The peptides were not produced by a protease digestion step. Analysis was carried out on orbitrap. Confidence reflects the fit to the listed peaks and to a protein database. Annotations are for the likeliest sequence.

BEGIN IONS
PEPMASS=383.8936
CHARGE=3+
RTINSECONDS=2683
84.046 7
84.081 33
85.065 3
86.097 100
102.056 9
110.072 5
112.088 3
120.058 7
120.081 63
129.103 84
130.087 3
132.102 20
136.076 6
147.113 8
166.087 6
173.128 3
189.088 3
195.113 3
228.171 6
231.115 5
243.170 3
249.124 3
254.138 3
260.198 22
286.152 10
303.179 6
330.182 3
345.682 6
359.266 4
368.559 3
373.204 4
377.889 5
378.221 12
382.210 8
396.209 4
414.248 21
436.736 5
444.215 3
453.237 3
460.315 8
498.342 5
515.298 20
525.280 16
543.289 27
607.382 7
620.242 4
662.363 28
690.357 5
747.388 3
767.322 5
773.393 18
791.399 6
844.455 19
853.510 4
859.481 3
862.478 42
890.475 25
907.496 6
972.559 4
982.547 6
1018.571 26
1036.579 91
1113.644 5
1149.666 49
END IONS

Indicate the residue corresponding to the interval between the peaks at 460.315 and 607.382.
That is a gap of 147.067, so it matches phenylalanine (F) (residue mass 147.068).

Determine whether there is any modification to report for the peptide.
No, none to report.

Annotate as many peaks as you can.
immonium E-H2O = 84.046 | immonium K-NH3 = 84.081 | immonium L/I = 86.097 | immonium E = 102.056 | immonium R-NH3 = 112.088 | immonium F = 120.081 | y1+ = 132.102 | internal VK = 228.171 | internal FT-H2O = 231.115 | y2-NH3+ = 243.170 | internal FT = 249.124 | y2+ = 260.198 | b2+ = 286.152 | b5++ = 345.682 | y3+ = 359.266 | precursor-H2O+++ = 377.889 | precursor-NH3+++ = 378.221 | b6++ = 396.209 | b3+ = 414.248 | b7-H2O++ = 436.736 | y4+ = 460.315 | a4+ = 515.298 | b4-H2O+ = 525.280 | b4+ = 543.289 | y5+ = 607.382 | a5+ = 662.363 | b5+ = 690.357 | b6-H2O+ = 773.393 | b6+ = 791.399 | a7+ = 862.478 | b7+ = 890.475 | b8+ = 1018.571 | precursor+ = 1149.666

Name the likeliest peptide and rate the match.
REKEFTVKI (0.99)